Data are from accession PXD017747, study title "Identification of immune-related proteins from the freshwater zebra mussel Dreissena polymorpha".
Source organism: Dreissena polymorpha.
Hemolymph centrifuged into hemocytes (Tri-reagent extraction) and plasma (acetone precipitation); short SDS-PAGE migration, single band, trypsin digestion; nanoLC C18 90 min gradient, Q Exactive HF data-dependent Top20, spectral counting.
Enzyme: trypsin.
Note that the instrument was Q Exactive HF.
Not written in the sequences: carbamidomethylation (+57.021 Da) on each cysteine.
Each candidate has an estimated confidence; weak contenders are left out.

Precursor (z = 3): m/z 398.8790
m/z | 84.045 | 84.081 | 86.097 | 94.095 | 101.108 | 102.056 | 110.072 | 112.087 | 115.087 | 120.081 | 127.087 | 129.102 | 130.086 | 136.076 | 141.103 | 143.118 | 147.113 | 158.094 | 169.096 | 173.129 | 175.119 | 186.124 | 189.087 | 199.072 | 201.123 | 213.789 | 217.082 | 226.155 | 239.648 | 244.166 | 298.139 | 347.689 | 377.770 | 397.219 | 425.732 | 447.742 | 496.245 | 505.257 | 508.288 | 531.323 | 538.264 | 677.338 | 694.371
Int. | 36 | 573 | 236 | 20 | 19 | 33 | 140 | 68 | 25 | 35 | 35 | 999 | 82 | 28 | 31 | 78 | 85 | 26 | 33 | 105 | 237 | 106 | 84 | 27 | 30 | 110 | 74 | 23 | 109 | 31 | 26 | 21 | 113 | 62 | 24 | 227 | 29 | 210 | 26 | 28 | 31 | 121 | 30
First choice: GKDTVSEFRR, high, 99%
PTMs: none; Chemical formula: C50H83N17O17; Calculated monoisotopic mass: 1193.6153 Da; Explained intensity: 44%; Cleavages seen: 6 of 9; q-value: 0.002; Residues the ladder does not order: G1-K2, S6-E7, F8-R9
Interpreted peaks:
- Imm-K-NH3, 84.081
- y1, 175.119
- y7++, 447.742
- y8++, 505.257
- y5-NH3, 677.338
- y3++, 239.648
- b2, 186.124
- Imm-R-NH3, 112.087
- y6++, 397.219
- Imm-E-H2O, 84.045
- Imm-F, 120.081
- b2-NH3, 169.096
- Imm-E, 102.056
- y5, 694.371
- y8-H2O++, 496.245
- y1-NH3, 158.094
- y5++, 347.689
- Imm-K, 101.108